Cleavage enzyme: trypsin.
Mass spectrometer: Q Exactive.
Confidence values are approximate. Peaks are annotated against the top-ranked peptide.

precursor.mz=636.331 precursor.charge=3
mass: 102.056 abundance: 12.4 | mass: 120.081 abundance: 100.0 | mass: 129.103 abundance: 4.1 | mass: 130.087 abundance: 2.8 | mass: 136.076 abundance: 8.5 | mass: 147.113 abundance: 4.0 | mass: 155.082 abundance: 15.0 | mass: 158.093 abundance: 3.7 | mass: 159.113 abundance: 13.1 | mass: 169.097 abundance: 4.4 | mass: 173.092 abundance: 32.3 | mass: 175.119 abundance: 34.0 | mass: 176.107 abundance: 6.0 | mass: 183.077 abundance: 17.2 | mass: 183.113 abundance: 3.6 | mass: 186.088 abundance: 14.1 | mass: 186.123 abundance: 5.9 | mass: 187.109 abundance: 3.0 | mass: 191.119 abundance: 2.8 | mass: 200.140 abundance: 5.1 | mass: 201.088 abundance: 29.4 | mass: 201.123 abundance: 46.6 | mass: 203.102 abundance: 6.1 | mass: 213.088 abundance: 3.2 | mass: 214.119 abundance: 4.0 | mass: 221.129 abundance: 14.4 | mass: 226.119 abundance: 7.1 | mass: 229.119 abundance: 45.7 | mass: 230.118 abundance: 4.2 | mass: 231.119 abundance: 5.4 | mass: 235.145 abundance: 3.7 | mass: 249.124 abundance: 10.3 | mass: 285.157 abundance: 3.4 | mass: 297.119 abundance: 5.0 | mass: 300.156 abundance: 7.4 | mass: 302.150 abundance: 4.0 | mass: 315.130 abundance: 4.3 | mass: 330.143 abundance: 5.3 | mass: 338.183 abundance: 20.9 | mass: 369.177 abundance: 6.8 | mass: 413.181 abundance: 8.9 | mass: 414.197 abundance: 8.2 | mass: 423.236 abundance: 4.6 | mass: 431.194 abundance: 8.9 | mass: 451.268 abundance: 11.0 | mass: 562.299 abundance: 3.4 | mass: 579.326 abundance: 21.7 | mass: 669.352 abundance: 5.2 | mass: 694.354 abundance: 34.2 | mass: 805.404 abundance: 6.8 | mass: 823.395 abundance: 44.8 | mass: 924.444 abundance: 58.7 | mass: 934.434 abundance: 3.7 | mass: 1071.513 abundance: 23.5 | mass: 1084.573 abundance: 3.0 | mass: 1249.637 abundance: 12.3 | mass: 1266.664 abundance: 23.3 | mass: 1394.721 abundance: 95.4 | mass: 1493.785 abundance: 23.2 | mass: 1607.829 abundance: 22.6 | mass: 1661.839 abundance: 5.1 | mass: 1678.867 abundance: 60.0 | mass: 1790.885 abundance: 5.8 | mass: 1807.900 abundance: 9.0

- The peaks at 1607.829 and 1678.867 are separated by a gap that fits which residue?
  Measured gap 71.038 versus residue mass 71.037: a match to alanine (A).

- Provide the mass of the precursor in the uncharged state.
  1905.971 Da, where the mass equals 3 times (m/z − 1.00728).

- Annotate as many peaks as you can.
  102.056: imm(E)
120.081: imm(F)
136.076: imm(Y)
158.093: y1-NH3+
169.097: internal-AP
173.092: internal-EA-CO
175.119: y1+
183.077: internal-EA-H2O
186.088: internal-AN
186.123: internal-NV-CO
201.088: internal-EA
201.123: a2+
214.119: internal-NV
221.129: internal-TF-CO
226.119: internal-PQ
229.119: b2+
249.124: internal-TF
285.157: internal-ANV
297.119: internal-EAN-H2O
300.156: b3+
315.130: internal-EAN
414.197: b4+
423.236: y3+
669.352: y11++
1249.637: y10-NH3+
1266.664: y10+
1394.721: y12+
1493.785: y13+
1607.829: y14+
1661.839: y15-NH3+
1678.867: y15+
1790.885: y16-NH3+
1807.900: y16+

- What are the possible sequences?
  - VEANVGAPQVAYRETFR: 99%

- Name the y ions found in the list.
  y1, y3, y10, y11, y12, y13, y14, y15 and y16.

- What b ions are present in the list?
  b2, b3 and b4.